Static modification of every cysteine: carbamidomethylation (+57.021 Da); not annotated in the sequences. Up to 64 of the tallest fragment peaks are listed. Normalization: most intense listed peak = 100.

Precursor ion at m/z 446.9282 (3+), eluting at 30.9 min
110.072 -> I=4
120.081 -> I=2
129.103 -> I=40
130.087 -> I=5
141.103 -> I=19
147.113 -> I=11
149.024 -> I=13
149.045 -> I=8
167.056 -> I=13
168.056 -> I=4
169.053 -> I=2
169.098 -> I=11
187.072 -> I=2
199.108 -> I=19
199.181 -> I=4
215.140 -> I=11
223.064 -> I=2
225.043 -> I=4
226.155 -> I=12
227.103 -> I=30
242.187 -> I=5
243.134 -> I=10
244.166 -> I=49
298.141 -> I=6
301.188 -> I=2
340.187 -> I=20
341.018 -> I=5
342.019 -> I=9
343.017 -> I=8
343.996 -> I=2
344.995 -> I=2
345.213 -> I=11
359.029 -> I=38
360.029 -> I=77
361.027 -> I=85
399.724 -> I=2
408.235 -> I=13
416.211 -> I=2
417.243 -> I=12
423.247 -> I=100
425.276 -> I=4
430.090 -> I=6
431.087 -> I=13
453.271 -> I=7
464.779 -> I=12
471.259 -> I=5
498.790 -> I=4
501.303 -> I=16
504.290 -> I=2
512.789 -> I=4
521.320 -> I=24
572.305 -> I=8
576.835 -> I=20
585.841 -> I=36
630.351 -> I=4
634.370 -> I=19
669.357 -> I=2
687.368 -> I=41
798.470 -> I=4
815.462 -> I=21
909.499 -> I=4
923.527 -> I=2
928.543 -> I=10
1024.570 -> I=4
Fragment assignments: y1-H2O (129.10); y1-NH3 (130.09); a2 (141.10); y1 (147.11); b2 (169.10); y2-H2O (226.16); y2 (244.17); b3 (298.14); internal-PEL (340.19); y3 (345.21); y8-NH3^2 (399.72); y8^2 (408.24); y12^3 (423.25); internal-PELL (453.27); y9^2 (464.78); y5 (501.30); y10^2 (521.32); y11-H2O^2 (576.84); y11^2 (585.84); y6 (630.35); y12^2 (634.37); y7-H2O (669.36); y7 (687.37); y8 (815.46); y9 (928.54)
Suggested sequence: APELLKGEGVTPK [very strong, 99%]
Chemical formula: C60H103N15O19 | Monoisotopic mass: 1337.7555 Da | Mass error: +5.4 ppm | Species: Homo sapiens | Measured neutral mass: 1337.763 Da

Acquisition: Sample: Homo sapiens. Enzyme: trypsin. Fragmentation type: HCD.